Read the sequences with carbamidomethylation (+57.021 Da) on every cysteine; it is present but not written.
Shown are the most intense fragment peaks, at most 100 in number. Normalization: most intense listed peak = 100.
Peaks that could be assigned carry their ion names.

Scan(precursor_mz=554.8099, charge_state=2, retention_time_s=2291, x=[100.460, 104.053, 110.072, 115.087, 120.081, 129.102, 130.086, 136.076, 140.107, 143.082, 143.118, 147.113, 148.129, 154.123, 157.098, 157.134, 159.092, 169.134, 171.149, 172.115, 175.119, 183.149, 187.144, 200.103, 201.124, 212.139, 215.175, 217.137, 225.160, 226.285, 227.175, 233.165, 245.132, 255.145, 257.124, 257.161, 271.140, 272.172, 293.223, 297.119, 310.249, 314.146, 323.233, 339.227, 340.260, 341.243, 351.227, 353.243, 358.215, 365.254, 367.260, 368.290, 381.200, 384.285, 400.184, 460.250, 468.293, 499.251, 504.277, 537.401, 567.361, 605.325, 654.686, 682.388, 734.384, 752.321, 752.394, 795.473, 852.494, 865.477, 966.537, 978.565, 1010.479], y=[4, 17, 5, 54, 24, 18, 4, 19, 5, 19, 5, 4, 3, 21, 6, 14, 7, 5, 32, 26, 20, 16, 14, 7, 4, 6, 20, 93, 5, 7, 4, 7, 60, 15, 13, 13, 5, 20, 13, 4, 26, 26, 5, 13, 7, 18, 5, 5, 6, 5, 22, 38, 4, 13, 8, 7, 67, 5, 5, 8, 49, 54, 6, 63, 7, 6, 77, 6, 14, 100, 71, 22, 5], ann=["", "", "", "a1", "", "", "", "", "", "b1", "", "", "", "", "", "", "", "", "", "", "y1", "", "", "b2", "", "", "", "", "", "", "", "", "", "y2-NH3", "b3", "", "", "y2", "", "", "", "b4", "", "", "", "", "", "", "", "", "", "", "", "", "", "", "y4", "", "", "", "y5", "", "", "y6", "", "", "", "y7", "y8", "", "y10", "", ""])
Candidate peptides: {"[Carbamyl]-VGGGIDVPVPR": "90%"}
Formula: C48H81N15O15 | Theoretical neutral mass: 1107.6037 Da | Error: +1.4 ppm | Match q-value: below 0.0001 | Protein: Far upstream element-binding protein 2 (Khsrp, Q3U0V1) | Protein positions: 322-332 | Protein's organism: Mus musculus

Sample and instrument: Source organism: Mus musculus. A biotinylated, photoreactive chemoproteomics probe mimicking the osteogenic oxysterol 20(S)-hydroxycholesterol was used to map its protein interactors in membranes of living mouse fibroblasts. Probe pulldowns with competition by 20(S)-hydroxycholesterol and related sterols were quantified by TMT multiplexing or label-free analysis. The sample: strain: NIH3T3; material: cell lysate; extract: biotinylated 20(S)-hydroxycholesterol probe pulldown. Protein cleavage by trypsin. Fragmentation = HCD.